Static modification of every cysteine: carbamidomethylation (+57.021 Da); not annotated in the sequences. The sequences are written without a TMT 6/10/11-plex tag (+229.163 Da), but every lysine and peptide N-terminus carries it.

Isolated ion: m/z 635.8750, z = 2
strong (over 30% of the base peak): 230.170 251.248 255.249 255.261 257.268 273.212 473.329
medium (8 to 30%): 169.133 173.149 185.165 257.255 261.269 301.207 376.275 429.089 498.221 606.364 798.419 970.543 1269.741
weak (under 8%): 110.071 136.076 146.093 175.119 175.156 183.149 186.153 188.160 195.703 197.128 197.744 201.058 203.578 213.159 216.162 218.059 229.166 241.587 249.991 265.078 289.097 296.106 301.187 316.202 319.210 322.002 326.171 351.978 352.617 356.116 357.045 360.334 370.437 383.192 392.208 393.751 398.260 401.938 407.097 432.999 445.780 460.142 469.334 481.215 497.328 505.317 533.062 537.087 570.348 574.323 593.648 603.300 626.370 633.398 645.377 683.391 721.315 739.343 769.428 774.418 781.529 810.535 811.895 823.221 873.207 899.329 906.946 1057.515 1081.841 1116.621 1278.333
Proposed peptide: APVEGDPK, 99%
Formula: C51[13C]8H97N11[15N]2O17
Theoretical neutral mass: 1269.7334 Da
Precursor mass error: +1.6 ppm
Intensity explained: 39%
Bond coverage: 7 of 7
Taxon: Cyprinodon variegatus
Neutral mass: 1269.735 Da
Peak assignments: whole tag (230.170), a1+ (273.212), b1+ (301.207), int(PVE) (326.171), y1+ (376.275), int(PVEG) (383.192), b2+ (398.260), a3+ (469.334), y2+ (473.329), b3+ (497.328), int(PVEGD) (498.221), y3-H2O+ (570.348), b4+ (626.370), y4+ (645.377), b5+ (683.391), y5+ (774.418), b6+ (798.419), y7+ (970.543)

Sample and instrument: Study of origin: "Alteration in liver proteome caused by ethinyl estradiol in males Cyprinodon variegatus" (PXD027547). The sample was obtained from Cyprinodon variegatus. Recorded for this sample: run type: fraction series; material: liver; sex: male; TMT mix: 5 ethinyl estradiol 100 ng/L pools and 5 solvent control (DMSO) pools; time: 7 days exposure. Protease: trypsin. Note that the instrument was LTQ Orbitrap Elite.